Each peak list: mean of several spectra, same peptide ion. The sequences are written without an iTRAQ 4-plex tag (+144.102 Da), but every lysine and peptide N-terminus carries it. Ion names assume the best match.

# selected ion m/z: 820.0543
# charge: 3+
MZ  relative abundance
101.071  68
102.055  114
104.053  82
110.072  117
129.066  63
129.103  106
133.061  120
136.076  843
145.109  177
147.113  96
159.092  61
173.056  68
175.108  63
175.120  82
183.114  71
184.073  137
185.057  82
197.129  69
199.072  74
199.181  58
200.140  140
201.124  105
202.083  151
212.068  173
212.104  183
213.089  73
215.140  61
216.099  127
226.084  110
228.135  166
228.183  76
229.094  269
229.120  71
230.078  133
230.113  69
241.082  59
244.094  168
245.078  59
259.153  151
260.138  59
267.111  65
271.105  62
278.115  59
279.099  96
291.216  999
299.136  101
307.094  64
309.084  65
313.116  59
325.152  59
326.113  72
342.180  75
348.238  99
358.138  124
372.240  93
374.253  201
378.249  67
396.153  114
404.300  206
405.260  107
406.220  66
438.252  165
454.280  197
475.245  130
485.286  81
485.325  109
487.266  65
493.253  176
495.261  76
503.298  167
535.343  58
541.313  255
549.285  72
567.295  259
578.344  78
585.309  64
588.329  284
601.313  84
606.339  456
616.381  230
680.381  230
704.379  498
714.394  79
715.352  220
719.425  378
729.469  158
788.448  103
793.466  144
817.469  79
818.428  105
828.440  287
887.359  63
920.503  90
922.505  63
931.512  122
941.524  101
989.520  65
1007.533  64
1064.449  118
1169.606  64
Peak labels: 291.216 (y1 +K) | 438.252 (y2 +M(+15.99)) | 567.295 (y3 +E) | 680.381 (y4 +L) | 793.466 (y5 +L) | 922.505 (y6 +E) | 259.153 (b1 +N) | 406.220 (b2 +F) | 493.253 (b3 +S) | 606.339 (b4 +L) | 719.425 (b5 +I) | 920.503 (b7 +SN) | 374.253 (y2-CH4SO) | 503.298 (y3-CH4SO) | 549.285 (y3-H2O) | 616.381 (y4-CH4SO) | 729.469 (y5-CH4SO) | 475.245 (b3-H2O) | 588.329 (b4-H2O) | 788.448 (b6-H2O) | 989.520 (b8-H3PO4) | 578.344 (a4) | 102.055 (imm(E)) | 104.053 (imm(M)) | 145.109 (cleaved tag)
Interpretation: NFSLISNS(+79.97)M(+15.99)TSNELLEM(+15.99)K, tentative, 40% or NFSLISNSM(+15.99)TS(+79.97)NELLEM(+15.99)K, speculative, 30% or NFSLISNSM(+15.99)T(+79.97)SNELLEM(+15.99)K, speculative, 20% or NFSLIS(+79.97)NSM(+15.99)TSNELLEM(+15.99)K, speculative, 5%
Organism: Plasmodium falciparum

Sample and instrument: The biological source of the sample is Plasmodium falciparum. The technique used to fragment the peptides was HCD.